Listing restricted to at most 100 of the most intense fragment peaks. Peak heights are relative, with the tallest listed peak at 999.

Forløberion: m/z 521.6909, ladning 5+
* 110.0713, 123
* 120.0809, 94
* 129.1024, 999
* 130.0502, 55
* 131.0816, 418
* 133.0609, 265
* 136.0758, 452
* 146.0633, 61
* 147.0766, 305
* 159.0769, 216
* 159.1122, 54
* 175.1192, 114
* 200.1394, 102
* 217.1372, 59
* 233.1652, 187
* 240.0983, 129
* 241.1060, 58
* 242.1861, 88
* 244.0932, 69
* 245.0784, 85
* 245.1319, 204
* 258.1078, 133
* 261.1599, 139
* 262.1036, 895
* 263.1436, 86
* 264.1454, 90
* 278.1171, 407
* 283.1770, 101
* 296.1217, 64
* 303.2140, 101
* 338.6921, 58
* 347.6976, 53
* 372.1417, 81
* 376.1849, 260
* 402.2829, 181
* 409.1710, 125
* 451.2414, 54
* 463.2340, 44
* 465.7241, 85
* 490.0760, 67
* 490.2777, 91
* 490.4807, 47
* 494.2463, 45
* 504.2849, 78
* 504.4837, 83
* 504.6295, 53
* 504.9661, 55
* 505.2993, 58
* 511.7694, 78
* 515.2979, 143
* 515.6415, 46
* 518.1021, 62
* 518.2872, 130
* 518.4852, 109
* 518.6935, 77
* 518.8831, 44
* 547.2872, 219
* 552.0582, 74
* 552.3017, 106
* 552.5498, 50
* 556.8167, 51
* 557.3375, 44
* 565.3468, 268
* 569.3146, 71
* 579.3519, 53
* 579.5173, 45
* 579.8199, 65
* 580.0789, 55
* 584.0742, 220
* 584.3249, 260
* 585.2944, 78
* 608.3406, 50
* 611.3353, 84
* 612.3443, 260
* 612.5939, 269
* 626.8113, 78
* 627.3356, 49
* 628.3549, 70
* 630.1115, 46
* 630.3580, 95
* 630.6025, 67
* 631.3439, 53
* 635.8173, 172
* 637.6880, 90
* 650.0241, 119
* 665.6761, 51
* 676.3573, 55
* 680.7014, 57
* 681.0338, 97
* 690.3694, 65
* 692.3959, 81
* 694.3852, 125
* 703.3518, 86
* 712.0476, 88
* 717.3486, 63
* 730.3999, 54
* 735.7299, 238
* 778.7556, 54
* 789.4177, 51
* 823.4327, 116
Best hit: SALKAWGGKKENLKAAQEEYVKR (prob. 0.99)
Modifications: none
Calculated monoisotopic mass: 2603.4184 Da
Mass error: -0.1 ppm
Explained intensity: 34%
Cleavages seen: 16 of 22
Organism: Homo sapiens
Residues whose order the peaks leave open: L3-K4, G7-K9, E11-L13, A16-Q17
Labelled peaks: 175.1192 = y1+, 303.2140 = y2+, 402.2829 = y3+, 565.3468 = y4+, 283.1770 = y4++, 694.3852 = y5+, 347.6976 = y5++, 823.4327 = y6+, 511.7694 = y8++, 547.2872 = y9++, 611.3353 = y10++, 789.4177 = y13++, 569.3146 = y14+++, 650.0241 = y17+++, 712.0476 = y18+++, 735.7299 = y19+++, 490.0760 = y21^5, 504.2849 = y22^5, 159.0769 = b2+, 692.3959 = b13++, 504.6295 = b14+++, 637.6880 = b18+++, 680.7014 = b19+++, 338.6921 = y5-H2O++, 505.2993 = b10-H2O++, 627.3356 = b12-NH3++, 131.0816 = a2+, 518.2872 = p-NH3^5, 136.0758 = immonium Y, 490.2777 = y21^5 iso1, 490.4807 = y21^5 iso2, 504.4837 = y22^5 iso1, 504.9661 = b14+++ iso1, 518.4852 = p-NH3^5 iso1, 681.0338 = b19+++ iso1

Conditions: The study covers Escherichia coli and Homo sapiens. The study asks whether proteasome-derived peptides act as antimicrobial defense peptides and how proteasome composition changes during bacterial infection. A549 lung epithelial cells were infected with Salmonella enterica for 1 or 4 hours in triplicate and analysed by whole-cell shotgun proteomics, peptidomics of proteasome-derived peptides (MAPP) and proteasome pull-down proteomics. Sample conditions: strain: A549; material: cells. The peptides were measured without protease digestion. Tandem mass spectra were obtained on Orbitrap Exploris 480 by means of HCD fragmentation.